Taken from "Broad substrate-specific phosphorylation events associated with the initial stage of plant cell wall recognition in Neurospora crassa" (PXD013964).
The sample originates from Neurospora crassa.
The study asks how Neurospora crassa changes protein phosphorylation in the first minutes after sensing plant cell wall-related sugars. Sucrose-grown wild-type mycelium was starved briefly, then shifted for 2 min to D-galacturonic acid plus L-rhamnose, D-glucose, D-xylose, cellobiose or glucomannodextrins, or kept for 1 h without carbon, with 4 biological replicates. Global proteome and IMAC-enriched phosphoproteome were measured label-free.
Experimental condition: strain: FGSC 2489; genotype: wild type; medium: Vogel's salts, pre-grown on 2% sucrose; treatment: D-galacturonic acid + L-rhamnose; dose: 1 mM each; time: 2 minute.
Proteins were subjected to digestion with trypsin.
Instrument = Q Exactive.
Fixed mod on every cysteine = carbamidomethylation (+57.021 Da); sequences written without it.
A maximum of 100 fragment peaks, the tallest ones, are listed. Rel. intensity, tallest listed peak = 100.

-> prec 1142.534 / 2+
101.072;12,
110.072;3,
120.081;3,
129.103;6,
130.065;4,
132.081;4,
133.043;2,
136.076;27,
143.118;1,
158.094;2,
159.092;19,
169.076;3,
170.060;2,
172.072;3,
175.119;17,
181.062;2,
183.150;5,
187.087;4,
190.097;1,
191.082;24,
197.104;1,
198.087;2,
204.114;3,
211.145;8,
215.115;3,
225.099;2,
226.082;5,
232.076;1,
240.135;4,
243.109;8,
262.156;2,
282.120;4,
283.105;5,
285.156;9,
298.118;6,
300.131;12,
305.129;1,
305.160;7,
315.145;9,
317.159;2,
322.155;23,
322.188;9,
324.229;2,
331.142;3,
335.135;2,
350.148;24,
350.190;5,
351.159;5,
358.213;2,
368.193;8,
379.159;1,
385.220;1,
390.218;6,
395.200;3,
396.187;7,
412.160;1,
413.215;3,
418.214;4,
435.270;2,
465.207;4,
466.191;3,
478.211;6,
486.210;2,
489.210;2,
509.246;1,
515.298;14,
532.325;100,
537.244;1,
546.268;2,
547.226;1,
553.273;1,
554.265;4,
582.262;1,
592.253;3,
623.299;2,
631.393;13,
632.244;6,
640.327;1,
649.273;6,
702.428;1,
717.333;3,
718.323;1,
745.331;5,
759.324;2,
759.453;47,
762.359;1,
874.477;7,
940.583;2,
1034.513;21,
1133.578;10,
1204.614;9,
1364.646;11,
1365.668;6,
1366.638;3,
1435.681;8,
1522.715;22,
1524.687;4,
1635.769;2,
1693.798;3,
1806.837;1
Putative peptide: YWQNGISACAVCDGAVPIFR, probability 98%
Calculated mass: 2283.0565 Da
Explained intensity: 73%
Bond coverage: 18 of 19
Protein: Thioredoxin reductase (cys-9, P51978)
Location: 132-151
Protein's organism: Neurospora crassa
Observed mass: 2283.053 Da
Marked peaks: {"175.119": "y1", "322.188": "y2", "435.270": "y3", "532.325": "y4", "631.393": "y5", "702.428": "y6", "759.453": "y7", "874.477": "y8", "1034.513": "y9", "1133.578": "y10", "1204.614": "y11", "1364.646": "y12", "1435.681": "y13", "1522.715": "y14", "350.148": "b2", "478.211": "b3", "592.253": "b4", "649.273": "b5", "762.359": "b6", "158.094": "y1-NH3", "305.160": "y2-NH3", "515.298": "y4-NH3", "632.244": "b5-NH3", "745.331": "b6-NH3", "322.155": "a2", "172.072": "internal NG", "183.150": "internal PI-CO", "211.145": "internal PI", "215.115": "internal QN-CO", "232.076": "internal AC", "243.109": "internal QN", "285.156": "internal NGI", "300.131": "internal QNG", "315.145": "internal WQ", "331.142": "internal CAV", "358.213": "internal PIF", "413.215": "internal QNGI", "486.210": "internal WQNG", "101.072": "imm Q", "120.081": "imm F", "133.043": "imm C(cam)", "136.076": "imm Y", "159.092": "imm W"}